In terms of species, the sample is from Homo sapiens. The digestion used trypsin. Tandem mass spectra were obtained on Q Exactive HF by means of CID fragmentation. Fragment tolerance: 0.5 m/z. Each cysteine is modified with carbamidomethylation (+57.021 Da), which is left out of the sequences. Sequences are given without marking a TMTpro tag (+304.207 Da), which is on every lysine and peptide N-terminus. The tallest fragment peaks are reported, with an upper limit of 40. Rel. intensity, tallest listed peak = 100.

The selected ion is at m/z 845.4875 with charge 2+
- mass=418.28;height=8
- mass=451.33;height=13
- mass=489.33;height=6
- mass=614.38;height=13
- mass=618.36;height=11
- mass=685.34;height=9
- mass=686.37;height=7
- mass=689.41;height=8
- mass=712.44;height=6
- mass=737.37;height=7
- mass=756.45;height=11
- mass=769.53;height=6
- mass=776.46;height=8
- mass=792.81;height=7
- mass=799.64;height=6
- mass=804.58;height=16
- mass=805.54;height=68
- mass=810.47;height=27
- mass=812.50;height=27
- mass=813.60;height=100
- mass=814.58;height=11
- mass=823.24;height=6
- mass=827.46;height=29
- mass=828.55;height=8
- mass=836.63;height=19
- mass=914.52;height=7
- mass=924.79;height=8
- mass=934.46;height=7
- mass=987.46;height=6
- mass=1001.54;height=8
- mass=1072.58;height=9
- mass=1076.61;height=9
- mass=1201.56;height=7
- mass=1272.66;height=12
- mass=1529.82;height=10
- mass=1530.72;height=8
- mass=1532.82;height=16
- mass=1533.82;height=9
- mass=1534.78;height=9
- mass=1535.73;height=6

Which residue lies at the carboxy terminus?
Lysine (K).

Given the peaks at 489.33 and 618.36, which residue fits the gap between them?
The observed gap, 129.03, agrees with the residue mass of glutamate (E), 129.04.

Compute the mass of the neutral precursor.
First m/z − 1.00728, then × 2: 1688.960 Da.

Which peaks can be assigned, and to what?
451.33 -> y1 +K | 614.38 -> y2 +Y | 685.34 -> y3 +A | 756.45 -> y4 +A | 914.52 -> y6 +AS | 1001.54 -> y7 +S | 1072.58 -> y8 +A | 1201.56 -> y9 +E | 1272.66 -> y10 +A | 418.28 -> b1 +L | 489.33 -> b2 +A | 618.36 -> b3 +E | 689.41 -> b4 +A | 776.46 -> b5 +S | 934.46 -> b7 +AS | 1076.61 -> b9 +AA | 987.46 -> b8-H2O | 836.63 -> prec-H2O^2

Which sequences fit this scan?
LAEASASAAYK
P(correct): 0.99